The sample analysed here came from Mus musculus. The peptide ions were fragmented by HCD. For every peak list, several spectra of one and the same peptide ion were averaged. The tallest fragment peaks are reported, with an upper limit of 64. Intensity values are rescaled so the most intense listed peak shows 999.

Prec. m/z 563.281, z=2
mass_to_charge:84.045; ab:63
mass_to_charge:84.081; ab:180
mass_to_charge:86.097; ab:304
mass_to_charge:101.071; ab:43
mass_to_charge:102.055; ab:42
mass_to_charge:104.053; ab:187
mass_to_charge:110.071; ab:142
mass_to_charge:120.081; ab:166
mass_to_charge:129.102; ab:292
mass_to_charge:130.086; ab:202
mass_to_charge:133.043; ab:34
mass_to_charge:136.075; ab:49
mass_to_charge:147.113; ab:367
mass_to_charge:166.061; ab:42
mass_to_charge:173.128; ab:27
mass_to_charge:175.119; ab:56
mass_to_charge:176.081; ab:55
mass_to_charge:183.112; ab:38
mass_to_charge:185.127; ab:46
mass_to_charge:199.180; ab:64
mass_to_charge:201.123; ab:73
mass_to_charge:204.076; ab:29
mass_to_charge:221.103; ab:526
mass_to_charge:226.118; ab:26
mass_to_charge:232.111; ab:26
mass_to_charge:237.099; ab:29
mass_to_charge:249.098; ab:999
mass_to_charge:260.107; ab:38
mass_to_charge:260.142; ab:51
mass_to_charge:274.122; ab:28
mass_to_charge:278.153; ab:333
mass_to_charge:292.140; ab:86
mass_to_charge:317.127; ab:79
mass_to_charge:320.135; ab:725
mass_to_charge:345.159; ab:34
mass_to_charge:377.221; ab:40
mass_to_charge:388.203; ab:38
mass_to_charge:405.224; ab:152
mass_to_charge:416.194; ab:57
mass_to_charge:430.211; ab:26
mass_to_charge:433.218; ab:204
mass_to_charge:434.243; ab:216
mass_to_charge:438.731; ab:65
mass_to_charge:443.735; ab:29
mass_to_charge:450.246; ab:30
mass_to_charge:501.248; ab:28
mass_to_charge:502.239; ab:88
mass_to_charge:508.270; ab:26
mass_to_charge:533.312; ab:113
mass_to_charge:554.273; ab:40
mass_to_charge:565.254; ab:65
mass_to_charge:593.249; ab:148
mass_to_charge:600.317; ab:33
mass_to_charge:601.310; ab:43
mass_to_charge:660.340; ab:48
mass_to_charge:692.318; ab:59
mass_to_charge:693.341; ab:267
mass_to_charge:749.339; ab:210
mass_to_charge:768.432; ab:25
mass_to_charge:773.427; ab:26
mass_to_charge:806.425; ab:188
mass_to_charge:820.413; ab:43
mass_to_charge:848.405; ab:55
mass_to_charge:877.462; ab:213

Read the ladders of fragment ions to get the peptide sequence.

Since the precursor at m/z 563.281 has charge 2+, its neutral mass is 1124.547 Da.

Starting from water plus a proton (19.018), the y series reads from the C-terminus:
y1 147.113: +128.095 = K
y2 278.153: +131.040 = M
y3 377.221: +99.068 = V
y4 434.243: +57.022 = G
y5 533.312: +99.069 = V
y ion 693.341: +160.029 = a gap (could be C + G, in either order)
y ion 806.425: +113.084 = L/I
y ion 877.462: +71.037 = A
Last y ion to MH+: 248.09 = a gap (could be M(+15.99) + T, in either order)

b-ion ladder, read starting at the N-terminus, from a single proton (1.007):
b2 249.098: +248.091 = a gap (could be M(+15.99) + T, in either order)
b3 320.135: +71.037 = A
b4 433.218: +113.083 = L/I
b ion 593.249: +160.031 = a gap (could be C + G, in either order)
b ion 692.318: +99.069 = V
b ion 749.339: +57.021 = G
b ion 848.405: +99.066 = V
Subtracting water and the last b ion from MH+: 259.14 = a gap (could be K + M, in either order)

Combined: <gap 248.091>AL<gap 160.031>VGVMK. These steps give only the mass of each gap. L is written for L/I.

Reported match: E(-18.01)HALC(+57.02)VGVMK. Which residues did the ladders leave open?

248.091: E(-18.01)H, 248.091 by calculation
160.031: C(+57.02), 160.031 by calculation
Peptide mass: 1124.547 Da (calculated).

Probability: 99%
Explained peaks:
  84.045 a1
  84.081 K-NH3 immonium
  86.097 L/I immonium
  104.053 M immonium
  110.071 H immonium
  129.102 y1-H2O
  130.086 y1-NH3
  133.043 C(cam) immonium
  147.113 y1
  185.127 internal AL
  221.103 a2
  232.111 internal C(+57.02)V-CO
  249.098 b2
  260.107 internal C(+57.02)V
  260.142 y2-H2O
  274.122 internal LC(+57.02)
  278.153 y2
  292.140 a3
  317.127 internal C(+57.02)VG
  320.135 b3
  345.159 internal ALC(+57.02)
  377.221 y3
  405.224 a4
  416.194 internal C(+57.02)VGV
  430.211 internal LC(+57.02)VG
  433.218 b4
  434.243 y4
  533.312 y5
  554.273 precursor-H2O 2+
  565.254 a5
  593.249 b5
  692.318 b6
  693.341 y6
  749.339 b7
  806.425 y7
  820.413 a8
  848.405 b8
  877.462 y8